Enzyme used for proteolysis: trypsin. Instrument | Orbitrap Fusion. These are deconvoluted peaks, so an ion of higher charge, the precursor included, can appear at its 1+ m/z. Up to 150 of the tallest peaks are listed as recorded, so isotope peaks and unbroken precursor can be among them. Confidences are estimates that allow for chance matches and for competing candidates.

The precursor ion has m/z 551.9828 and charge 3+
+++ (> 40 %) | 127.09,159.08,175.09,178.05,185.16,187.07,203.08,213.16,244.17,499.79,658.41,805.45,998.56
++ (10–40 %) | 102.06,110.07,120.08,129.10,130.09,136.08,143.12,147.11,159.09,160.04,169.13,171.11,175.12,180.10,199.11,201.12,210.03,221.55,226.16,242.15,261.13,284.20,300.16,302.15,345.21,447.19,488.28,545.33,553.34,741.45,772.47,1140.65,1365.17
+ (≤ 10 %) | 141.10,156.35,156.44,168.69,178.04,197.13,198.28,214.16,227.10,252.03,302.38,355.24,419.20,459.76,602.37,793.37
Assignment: AMVLVAAPEGIEAVRK
Match confidence: 0.90
Formula: C73H128N20O21S | Intensity explained: 29% | Cleavages seen: 7 of 15
What each peak is:
imm E	102.06
y1-18	129.10
y1-17	130.09
y1	147.11
a2	175.09
b2	203.08
VAA internal	242.15
LVA internal	284.20
EGI internal	300.16
b3	302.15
LVAA internal	355.24
y9^2	499.79
y5	602.37
y7	772.47
y9	998.56
y11	1140.65